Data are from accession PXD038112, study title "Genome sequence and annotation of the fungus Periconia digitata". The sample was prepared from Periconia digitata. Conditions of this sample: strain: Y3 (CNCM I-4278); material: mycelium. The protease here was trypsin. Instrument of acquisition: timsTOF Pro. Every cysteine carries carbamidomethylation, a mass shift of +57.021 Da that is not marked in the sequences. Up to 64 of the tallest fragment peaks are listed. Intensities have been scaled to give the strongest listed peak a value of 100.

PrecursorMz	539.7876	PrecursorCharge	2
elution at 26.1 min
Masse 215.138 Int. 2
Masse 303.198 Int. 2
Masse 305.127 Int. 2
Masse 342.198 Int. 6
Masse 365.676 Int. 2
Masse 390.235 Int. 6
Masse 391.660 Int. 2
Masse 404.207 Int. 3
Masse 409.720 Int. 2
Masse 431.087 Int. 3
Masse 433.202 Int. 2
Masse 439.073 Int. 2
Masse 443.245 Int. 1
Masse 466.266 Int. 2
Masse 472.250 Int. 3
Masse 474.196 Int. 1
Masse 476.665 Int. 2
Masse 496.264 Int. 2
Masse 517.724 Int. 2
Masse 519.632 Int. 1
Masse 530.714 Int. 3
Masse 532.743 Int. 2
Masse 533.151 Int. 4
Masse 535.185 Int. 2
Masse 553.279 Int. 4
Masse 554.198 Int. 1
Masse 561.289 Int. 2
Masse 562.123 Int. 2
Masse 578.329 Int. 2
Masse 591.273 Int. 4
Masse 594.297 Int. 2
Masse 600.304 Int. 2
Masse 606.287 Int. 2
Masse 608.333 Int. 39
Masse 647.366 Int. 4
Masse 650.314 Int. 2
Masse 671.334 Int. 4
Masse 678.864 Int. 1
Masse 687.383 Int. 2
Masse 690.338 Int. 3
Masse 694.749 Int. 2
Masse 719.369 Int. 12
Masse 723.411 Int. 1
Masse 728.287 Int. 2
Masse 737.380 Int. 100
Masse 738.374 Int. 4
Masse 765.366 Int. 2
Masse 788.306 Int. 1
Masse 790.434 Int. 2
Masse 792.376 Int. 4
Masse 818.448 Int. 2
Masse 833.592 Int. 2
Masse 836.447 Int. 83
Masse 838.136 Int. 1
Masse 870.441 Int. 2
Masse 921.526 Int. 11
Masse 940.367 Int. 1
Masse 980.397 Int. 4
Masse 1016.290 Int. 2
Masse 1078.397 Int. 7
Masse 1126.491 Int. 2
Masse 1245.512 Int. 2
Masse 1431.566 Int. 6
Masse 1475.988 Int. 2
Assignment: ELVEFASGVK - confident
Monoisotopic mass: 1077.5706 Da
Intensity explained: 66%
Bond coverage: 5 of 9
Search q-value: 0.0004
Organism: Periconia digitata
Measured neutral mass: 1077.561 Da
Peaks accounted for:
303.20  y3
390.24  y4
608.33  y6
737.38  y7
836.45  y8
342.20  b3
719.37  y7-H2O
818.45  y8-H2O
409.72  y8-H2O(2+)
466.27  y9-H2O(2+)
600.30  b5-H2O
671.33  b6-H2O
215.14  a2